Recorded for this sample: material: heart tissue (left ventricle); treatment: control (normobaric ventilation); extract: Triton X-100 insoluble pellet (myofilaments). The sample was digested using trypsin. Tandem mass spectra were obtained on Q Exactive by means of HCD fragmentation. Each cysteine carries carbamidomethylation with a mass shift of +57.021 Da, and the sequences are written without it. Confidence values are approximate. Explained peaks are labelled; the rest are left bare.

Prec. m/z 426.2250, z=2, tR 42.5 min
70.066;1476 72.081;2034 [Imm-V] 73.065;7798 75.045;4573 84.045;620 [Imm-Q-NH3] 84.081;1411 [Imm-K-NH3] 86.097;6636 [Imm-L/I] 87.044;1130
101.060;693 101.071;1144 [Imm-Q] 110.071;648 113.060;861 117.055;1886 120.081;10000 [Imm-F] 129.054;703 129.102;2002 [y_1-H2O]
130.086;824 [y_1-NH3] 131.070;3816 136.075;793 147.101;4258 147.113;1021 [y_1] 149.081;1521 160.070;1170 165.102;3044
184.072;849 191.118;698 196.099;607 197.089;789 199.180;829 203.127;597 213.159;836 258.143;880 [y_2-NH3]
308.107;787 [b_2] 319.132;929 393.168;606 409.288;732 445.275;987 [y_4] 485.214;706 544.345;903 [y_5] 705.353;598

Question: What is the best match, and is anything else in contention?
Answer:
1. FCVGLQK (confidence 98%)